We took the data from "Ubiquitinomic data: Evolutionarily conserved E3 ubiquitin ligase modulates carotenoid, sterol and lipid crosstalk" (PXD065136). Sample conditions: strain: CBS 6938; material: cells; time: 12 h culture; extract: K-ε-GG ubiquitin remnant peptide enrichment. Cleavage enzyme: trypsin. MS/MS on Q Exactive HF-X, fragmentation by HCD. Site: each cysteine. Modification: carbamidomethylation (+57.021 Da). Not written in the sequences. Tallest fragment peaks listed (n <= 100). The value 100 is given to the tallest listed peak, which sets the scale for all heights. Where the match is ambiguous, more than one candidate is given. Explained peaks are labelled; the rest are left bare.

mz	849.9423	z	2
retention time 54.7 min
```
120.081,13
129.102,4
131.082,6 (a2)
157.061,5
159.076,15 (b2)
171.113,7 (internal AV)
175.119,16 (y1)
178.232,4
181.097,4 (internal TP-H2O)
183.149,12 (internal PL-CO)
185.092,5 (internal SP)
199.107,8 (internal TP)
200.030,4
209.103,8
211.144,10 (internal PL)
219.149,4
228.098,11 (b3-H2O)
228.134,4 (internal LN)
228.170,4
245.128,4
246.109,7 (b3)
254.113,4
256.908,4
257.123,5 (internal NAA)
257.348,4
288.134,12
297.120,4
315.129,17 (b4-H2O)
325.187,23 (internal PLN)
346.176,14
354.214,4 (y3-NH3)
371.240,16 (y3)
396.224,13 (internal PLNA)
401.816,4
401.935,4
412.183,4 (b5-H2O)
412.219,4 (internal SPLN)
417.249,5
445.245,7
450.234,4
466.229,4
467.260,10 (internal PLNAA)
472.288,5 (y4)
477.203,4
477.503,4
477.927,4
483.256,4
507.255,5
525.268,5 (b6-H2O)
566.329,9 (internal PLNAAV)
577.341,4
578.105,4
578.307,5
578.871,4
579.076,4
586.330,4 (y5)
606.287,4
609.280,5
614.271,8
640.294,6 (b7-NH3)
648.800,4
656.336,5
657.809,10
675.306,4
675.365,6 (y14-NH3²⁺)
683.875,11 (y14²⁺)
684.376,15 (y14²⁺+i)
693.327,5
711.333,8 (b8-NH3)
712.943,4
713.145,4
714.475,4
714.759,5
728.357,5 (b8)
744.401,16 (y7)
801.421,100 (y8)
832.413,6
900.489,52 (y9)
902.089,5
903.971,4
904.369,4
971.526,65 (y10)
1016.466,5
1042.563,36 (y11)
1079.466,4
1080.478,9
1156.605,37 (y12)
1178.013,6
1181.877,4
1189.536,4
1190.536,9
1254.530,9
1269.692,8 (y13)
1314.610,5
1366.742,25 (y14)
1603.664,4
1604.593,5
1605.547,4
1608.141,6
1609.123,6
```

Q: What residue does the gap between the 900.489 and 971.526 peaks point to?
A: The step is 71.037; alanine (A) has residue mass 71.037 and matches it.

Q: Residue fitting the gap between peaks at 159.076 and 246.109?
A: The step is 87.033; serine (S) has residue mass 87.032 and matches it.

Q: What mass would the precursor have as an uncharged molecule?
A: The value is 1697.870 Da, the product of (m/z − 1.00728) and 2.

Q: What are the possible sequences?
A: {"SASSPLNAAVGGTNTPVR": "secure, 99%"}